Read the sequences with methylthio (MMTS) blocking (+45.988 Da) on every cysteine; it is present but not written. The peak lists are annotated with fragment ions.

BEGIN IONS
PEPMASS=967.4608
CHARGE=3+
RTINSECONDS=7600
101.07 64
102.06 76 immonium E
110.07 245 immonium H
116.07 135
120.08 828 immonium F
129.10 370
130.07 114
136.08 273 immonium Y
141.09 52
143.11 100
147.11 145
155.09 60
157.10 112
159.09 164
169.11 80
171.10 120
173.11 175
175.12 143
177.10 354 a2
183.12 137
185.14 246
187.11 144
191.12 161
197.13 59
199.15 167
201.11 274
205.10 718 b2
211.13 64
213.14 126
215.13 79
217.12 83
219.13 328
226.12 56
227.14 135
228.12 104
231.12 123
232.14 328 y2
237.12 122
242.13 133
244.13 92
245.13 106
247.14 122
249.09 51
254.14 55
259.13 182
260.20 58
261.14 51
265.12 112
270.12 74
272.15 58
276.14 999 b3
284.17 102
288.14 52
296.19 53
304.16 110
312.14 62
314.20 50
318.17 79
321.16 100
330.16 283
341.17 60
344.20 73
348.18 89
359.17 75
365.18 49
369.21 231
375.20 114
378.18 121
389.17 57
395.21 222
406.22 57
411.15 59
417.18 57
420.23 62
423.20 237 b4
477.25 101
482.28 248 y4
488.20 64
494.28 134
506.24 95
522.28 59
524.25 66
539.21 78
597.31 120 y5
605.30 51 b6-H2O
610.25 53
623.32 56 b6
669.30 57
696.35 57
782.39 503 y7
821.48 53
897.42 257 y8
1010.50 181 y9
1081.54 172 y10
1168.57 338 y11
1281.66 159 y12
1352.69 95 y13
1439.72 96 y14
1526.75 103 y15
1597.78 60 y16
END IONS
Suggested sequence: GFAFVTYTSAEEASSALSALDGQDLHGR
Estimated confidence: confident
Other possibilities: none in contention
Error: -0.6 ppm | Backbone bonds with an ion: 17 of 27 | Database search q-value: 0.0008 | Precursor neutral mass: 2899.361 Da | Order not fixed by the main ion series: G1-F2, V5-T6, Y7-E12, G22-Q23, L25-H26, G27-R28

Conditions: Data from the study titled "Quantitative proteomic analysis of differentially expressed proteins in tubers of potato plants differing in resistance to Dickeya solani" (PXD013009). In terms of species, the sample is from Solanum tuberosum. Sample conditions: material: tuber tissue. Enzymatic digestion was performed using trypsin. The mass spectrometer used for acquisition was Q Exactive.